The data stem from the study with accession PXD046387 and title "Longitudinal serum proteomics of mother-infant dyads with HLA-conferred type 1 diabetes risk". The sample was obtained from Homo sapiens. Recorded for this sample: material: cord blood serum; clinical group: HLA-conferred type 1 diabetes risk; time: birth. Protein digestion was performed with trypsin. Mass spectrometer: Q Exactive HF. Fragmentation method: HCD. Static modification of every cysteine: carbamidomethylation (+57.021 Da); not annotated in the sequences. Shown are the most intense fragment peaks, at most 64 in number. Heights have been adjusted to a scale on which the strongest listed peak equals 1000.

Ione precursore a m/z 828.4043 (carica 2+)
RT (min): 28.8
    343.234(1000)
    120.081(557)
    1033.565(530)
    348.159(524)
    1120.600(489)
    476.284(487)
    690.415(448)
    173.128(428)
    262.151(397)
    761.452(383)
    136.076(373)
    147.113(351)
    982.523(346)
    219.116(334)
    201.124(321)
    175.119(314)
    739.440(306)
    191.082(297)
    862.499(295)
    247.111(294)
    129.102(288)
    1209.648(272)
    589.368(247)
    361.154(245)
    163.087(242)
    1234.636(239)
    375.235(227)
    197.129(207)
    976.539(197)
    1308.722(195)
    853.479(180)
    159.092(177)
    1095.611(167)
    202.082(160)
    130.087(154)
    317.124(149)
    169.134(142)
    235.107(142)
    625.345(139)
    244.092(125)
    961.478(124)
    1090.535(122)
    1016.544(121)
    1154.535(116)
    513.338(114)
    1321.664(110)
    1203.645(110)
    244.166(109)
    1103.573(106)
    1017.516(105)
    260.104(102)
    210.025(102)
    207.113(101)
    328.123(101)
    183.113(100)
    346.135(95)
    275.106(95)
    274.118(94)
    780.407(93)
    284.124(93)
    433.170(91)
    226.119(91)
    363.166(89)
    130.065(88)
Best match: [Carbamyl]-FSGSNSGNTATLTISR (fairly confident, 85%)
Formula: C67H110N22O27 | Precursor mass error: +1.8 ppm | Precursor neutral mass: 1654.794 Da | Residues the ladder does not order: S2-G3
Explained peaks: immonium F = 120.08, a1 = 163.09, internal IS-CO = 173.13, y1 = 175.12, internal IS-H2O = 183.11, b1 = 191.08, internal IS = 201.12, internal SN = 202.08, b2-H2O = 260.10, y2 = 262.15, b3-H2O = 317.12, internal SGSN = 346.14, y3 = 375.24, y4 = 476.28, y5 = 589.37, y6 = 690.42, y7 = 761.45, y8 = 862.50, y9 = 976.54, y10-NH3 = 1016.54, y10 = 1033.57, y11-NH3 = 1103.57, y11 = 1120.60, y12 = 1234.64, y13 = 1321.66